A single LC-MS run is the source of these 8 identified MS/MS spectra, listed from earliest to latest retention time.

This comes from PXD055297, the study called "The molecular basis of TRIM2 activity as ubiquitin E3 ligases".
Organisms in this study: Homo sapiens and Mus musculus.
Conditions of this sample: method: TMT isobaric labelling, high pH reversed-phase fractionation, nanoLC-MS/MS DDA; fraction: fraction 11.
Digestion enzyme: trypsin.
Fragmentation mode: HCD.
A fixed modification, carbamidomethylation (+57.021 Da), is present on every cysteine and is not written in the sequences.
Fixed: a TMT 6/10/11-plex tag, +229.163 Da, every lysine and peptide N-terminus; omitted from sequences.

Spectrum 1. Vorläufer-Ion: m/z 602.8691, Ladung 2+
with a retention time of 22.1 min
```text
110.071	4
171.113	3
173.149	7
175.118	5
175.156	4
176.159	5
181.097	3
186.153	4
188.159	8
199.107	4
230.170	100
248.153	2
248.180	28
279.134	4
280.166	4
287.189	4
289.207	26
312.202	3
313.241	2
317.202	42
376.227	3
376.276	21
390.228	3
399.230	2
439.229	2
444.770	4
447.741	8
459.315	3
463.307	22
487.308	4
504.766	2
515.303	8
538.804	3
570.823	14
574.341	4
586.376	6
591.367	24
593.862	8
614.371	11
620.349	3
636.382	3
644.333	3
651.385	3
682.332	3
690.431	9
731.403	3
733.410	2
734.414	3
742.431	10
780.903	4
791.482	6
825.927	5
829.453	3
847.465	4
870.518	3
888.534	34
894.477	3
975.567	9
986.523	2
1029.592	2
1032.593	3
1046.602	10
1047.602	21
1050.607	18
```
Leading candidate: SPTVQSK - firm
Marked peaks:
171.11  internal PT-CO
181.10  internal PT-H2O
199.11  internal PT
230.17  tag ion
289.21  a1+
317.20  b1+
376.28  y1+
444.77  y6++
463.31  y2+
487.31  a3+
515.30  b3+
574.34  y3-NH3+
586.38  a4+
591.37  y3+
593.86  parent-H2O++
614.37  b4+
690.43  y4+
742.43  b5+
791.48  y5+
870.52  y6-H2O+
888.53  y6+

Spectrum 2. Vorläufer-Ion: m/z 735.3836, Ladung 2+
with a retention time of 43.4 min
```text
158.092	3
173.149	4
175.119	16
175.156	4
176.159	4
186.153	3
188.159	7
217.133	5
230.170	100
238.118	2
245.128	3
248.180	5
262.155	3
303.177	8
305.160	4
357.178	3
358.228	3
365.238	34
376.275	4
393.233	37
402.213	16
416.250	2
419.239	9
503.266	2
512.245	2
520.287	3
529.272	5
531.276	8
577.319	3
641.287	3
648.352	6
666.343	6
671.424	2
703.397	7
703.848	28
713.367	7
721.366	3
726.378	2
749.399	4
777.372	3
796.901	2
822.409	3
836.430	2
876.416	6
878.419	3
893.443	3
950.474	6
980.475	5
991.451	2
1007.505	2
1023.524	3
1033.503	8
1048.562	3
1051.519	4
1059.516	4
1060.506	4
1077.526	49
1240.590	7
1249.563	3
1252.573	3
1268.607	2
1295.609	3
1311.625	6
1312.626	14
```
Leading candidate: YPSATSNTPFR - firm
Marked peaks:
158.09  y1-NH3+
175.12  y1+
217.13  internal PF-CO
230.17  tag ion
245.13  internal PF
305.16  y2-NH3+
357.18  internal PSAT
365.24  a1+
393.23  b1+
402.21  y3-NH3+
419.24  y3+
503.27  y4-NH3+
520.29  y4+
577.32  b3+
648.35  b4+
721.37  y6+
726.38  parent-H2O++
749.40  b5+
822.41  y7+
836.43  b6+
876.42  y8-NH3+
893.44  y8+
950.47  b7+
980.48  y9+
1023.52  a8+
1033.50  b8-H2O+
1051.52  b8+
1059.52  y10-H2O+
1060.51  y10-NH3+
1077.53  y10+

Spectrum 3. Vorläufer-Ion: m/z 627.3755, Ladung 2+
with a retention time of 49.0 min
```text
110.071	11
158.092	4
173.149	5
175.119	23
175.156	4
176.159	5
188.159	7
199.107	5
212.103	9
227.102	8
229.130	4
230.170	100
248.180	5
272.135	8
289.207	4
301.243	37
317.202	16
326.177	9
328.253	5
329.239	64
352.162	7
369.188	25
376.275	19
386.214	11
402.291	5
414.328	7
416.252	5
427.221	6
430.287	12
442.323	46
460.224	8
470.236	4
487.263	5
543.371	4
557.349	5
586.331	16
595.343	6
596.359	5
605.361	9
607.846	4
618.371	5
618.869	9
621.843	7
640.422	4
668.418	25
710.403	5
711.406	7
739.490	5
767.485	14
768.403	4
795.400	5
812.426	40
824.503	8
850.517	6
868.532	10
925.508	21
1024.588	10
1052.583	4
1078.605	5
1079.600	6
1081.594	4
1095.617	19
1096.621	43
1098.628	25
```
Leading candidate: VLPEVTPNR - firm
Marked peaks:
158.09  y1-NH3+
175.12  y1+
199.11  internal TP
212.10  internal PN
227.10  internal PE
230.17  tag ion
272.14  y2-NH3+
301.24  a1+
329.24  b1+
369.19  y3-NH3+
386.21  y3+
414.33  a2+
427.22  internal PEVT
442.32  b2+
470.24  y4-NH3+
487.26  y4+
586.33  y5+
618.37  parent-H2O++
640.42  a4+
668.42  b4+
739.49  a5+
767.49  b5+
795.40  y7-NH3+
812.43  y7+
850.52  b6-H2O+
868.53  b6+
925.51  y8+

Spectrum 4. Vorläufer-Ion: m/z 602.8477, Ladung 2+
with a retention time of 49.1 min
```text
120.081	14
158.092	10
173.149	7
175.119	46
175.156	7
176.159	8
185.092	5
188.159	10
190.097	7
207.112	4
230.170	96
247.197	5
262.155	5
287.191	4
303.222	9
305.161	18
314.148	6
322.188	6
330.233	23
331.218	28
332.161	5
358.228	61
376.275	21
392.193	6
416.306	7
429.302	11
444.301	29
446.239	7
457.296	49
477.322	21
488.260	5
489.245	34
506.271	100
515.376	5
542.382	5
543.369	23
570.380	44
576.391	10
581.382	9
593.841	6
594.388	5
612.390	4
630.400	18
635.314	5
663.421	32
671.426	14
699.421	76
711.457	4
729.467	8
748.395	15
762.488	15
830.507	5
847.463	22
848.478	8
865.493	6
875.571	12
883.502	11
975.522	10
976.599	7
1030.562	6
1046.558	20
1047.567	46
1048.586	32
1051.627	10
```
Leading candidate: QVLEPSFR - firm
Marked peaks:
120.08  imm. F
158.09  y1-NH3+
175.12  y1+
185.09  internal PS
230.17  tag ion
305.16  y2-NH3+
314.15  internal PSF-H2O
322.19  y2+
330.23  a1+
332.16  internal PSF
358.23  b1+
392.19  y3-NH3+
429.30  a2+
457.30  b2+
488.26  y4-H2O+
489.25  y4-NH3+
506.27  y4+
542.38  a3+
570.38  b3+
593.84  parent-H2O++
635.31  y5+
671.43  a4+
699.42  b4+
748.40  y6+
847.46  y7+
865.49  b6-H2O+
883.50  b6+
1030.56  b7+
Further peaks fit a co-eluting peptide: TLVSVTK, 2+, precursor 603.40. Ions: y1+ 376.28, b2+ 444.30, y2+ 477.32, b3+ 543.37, y3+ 576.39, b4+ 630.40, y4+ 663.42, b5+ 729.47, y5+ 762.49, y6+ 875.57

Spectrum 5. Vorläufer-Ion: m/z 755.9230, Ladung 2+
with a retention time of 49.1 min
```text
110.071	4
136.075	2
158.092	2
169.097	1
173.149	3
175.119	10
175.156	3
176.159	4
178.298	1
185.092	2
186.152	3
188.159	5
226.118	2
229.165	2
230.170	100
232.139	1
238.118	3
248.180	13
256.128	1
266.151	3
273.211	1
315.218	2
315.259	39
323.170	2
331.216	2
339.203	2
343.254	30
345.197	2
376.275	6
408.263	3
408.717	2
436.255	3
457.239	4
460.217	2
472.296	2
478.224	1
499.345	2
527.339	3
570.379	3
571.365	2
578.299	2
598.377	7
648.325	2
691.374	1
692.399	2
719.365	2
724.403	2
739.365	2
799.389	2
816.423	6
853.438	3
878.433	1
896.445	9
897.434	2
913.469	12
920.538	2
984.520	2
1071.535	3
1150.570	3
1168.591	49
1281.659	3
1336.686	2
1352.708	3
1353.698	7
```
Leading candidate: IPSAPPAGLSSER - firm
Marked peaks:
158.09  y1-NH3+
169.10  internal AP
175.12  y1+
185.09  internal PS
226.12  internal PAG
230.17  tag ion
238.12  internal PSA-H2O
256.13  internal PSA
266.15  internal APP
315.26  a1+
323.17  internal PPAG
339.20  internal PAGL
343.25  b1+
408.72  y8++
436.26  internal PPAGL
457.24  y9++
460.22  y4-H2O+
478.22  y4+
499.35  a3+
527.34  b3+
570.38  a4+
598.38  b4+
648.33  y6+
719.37  y7+
799.39  y8-NH3+
816.42  y8+
896.45  y9-NH3+
913.47  y9+
920.54  b8+
984.52  y10+
1071.54  y11+
1150.57  y12-H2O+
1168.59  y12+

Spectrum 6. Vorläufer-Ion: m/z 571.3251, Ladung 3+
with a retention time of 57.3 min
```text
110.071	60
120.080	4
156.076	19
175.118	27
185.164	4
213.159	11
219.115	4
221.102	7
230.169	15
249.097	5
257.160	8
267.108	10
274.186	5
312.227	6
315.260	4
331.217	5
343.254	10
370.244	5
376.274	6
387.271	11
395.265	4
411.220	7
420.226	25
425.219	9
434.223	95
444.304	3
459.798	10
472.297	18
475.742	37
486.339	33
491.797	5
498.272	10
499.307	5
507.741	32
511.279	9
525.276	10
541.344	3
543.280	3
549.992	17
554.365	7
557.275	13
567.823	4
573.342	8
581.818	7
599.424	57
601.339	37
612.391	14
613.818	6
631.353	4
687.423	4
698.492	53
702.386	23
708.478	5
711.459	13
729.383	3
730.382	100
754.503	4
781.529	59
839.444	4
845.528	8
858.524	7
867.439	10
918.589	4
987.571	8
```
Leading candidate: LEEEHM[Oxidation]VIVIVR - firm
Marked peaks:
110.07  imm. H
175.12  y1+
185.16  internal VI-CO
213.16  internal VI
230.17  tag ion
249.10  internal EH-H2O
257.16  y2-NH3+
267.11  internal EH
274.19  y2+
312.23  internal VIV
315.26  a1+
343.25  b1+
370.24  y3-NH3+
387.27  y3+
425.22  b5-H2O++
434.22  b5++
444.30  a2+
459.80  y8-CH4SO++
472.30  b2+
486.34  y4+
491.80  y8++
507.74  b6++
549.99  parent-CH4SO+++
557.28  b7++
573.34  a3+
599.42  y5+
601.34  b3+
613.82  b8++
698.49  y6+
702.39  a4+
730.38  b4+
781.53  y7-CH4SO+
839.44  a5+
845.53  y7+
867.44  b5+
918.59  y8-CH4SO+

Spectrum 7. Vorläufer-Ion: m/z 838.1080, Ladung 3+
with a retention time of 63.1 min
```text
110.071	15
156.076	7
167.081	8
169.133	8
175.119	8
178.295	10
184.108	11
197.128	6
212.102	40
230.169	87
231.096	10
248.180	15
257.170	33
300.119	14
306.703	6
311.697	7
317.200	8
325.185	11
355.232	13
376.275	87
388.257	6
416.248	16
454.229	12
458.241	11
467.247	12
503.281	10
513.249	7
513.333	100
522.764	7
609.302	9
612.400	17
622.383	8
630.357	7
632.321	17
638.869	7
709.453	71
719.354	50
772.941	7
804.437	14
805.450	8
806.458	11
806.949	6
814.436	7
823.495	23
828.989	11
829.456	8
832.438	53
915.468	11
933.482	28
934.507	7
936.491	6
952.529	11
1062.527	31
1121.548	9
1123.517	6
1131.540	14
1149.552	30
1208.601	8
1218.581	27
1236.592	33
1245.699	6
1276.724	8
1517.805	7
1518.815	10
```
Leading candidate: WSESITESSPNLENPVHK - firm
Marked peaks:
110.07  imm. H
169.13  internal PV-CO
184.11  internal PN-CO
197.13  internal PV
212.10  internal PN
230.17  tag ion
231.10  internal TE
257.17  y2++
306.70  y3++
325.19  internal PNL
355.23  y4++
376.28  y1+
388.26  a1+
416.25  b1+
454.23  internal PNLE
503.28  b2+
513.33  y2+
612.40  y3+
632.32  b3+
638.87  y9++
709.45  y4+
719.35  b4+
804.44  a5+
823.50  y5+
832.44  b5+
915.47  b6-H2O+
933.48  b6+
952.53  y6+
1062.53  b7+
1131.54  b8-H2O+
1149.55  b8+
1208.60  a9+
1218.58  b9-H2O+
1236.59  b9+
1276.72  y9+

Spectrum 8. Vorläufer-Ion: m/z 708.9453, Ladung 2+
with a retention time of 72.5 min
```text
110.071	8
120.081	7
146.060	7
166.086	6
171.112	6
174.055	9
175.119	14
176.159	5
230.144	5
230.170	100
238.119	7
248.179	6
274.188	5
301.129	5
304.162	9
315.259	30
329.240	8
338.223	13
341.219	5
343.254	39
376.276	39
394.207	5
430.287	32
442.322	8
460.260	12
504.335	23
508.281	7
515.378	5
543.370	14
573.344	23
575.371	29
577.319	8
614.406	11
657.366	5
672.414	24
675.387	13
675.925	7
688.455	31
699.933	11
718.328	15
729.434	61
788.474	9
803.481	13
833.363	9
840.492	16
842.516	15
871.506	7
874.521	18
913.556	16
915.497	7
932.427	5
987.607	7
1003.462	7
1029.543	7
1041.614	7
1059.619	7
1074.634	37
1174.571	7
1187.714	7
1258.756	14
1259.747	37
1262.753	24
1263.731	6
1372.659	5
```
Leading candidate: ISLADIAQK - firm
Marked peaks:
230.17  tag ion
315.26  a1+
343.25  b1+
376.28  y1+
430.29  b2+
504.34  y2+
515.38  a3+
543.37  b3+
575.37  y3+
614.41  b4+
688.46  y4+
699.93  parent-H2O++
729.43  b5+
803.48  y5+
842.52  b6+
874.52  y6+
913.56  b7+
987.61  y7+
1041.61  b8+
1074.63  y8+